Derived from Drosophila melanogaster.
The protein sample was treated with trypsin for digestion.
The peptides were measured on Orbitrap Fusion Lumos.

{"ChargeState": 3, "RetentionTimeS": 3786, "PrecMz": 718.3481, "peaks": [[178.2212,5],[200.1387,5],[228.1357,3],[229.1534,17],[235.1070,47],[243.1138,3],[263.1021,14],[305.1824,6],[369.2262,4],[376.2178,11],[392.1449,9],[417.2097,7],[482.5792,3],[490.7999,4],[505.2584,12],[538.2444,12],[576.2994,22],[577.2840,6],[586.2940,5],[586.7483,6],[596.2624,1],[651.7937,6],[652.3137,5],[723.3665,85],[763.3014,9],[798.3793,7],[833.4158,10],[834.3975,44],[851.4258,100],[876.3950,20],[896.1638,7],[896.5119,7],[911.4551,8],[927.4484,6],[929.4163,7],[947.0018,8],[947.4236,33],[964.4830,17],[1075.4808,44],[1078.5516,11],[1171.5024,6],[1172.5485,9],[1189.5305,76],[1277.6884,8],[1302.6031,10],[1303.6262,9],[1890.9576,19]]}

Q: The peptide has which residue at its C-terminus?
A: Residue: lysine (K).

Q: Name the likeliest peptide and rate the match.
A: DFEFSHIAQNIQFAEASAK (confidence 99%)

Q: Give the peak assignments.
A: 305.1824 is y3 +SAK | 376.2178 is y4 +A | 505.2584 is y5 +E | 576.2994 is y6 +A | 723.3665 is y7 +F | 851.4258 is y8 +Q | 1078.5516 is y10 +NI | 1890.9576 is y17 | 263.1021 is b2 +DF | 392.1449 is b3 +E | 763.3014 is b6 +FSH | 876.3950 is b7 +I | 947.4236 is b8 +A | 1075.4808 is b9 +Q | 538.2444 is b9^2 | 1189.5305 is b10 +N | 1302.6031 is b11 +I | 200.1387 is y2-18 | 833.4158 is y8-18 | 834.3975 is y8-17 | 417.2097 is y8-18^2 | 929.4163 is b8-18 | 1171.5024 is b10-18 | 586.7483 is b10-17^2 | 235.1070 is a2 | 228.1357 is int(NI)